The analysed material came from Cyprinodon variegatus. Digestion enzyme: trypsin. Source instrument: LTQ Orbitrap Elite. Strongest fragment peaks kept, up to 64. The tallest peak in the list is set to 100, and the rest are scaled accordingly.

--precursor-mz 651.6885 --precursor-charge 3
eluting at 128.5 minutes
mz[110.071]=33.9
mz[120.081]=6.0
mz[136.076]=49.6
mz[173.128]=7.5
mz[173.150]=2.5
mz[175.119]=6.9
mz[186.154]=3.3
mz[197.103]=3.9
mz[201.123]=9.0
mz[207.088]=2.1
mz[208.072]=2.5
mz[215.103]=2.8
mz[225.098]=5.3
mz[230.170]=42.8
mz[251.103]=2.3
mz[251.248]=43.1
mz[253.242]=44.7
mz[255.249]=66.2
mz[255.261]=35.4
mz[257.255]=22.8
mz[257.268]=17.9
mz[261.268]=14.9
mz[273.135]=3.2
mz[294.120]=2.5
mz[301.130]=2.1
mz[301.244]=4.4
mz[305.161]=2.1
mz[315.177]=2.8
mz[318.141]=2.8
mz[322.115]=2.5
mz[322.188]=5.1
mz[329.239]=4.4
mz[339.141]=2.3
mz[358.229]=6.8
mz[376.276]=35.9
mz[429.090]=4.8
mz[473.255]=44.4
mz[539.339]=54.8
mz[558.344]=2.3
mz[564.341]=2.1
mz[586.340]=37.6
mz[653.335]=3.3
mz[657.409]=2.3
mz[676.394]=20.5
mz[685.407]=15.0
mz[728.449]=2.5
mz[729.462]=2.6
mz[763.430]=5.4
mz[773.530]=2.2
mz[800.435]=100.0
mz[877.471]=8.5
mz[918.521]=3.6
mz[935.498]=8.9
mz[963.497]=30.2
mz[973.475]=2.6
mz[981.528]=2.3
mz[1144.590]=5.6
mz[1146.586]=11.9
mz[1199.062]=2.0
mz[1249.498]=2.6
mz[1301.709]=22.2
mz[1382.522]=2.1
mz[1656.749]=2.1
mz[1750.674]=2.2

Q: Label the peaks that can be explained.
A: b5 (800.435), y2 (539.339), imm(Y) (136.076), b2 (473.255), whole tag (230.170), b3 (586.340), y1 (376.276), imm(H) (110.071), b6 (963.497), y3 (676.394), b4 (685.407), a6 (935.498), y5 (877.471), b1 (358.229), y4 (763.430), internal SH (225.098), internal SH-CO (197.103), internal HY-CO (273.135), internal VD (215.103), a4 (657.409), internal NSH (339.141), a3 (558.344), internal SH-H2O (207.088), internal HY (301.130)

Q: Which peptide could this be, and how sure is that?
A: [TMT6plex]-QDLVDYINSHYK[TMT6plex], probability 99%

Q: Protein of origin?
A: Mitochondrial-processing peptidase subunit beta (A0A3Q2CQY4), residues 212 to 223.

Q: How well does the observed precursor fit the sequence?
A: A theoretical m/z of 651.6876 puts the error at +1.4 ppm.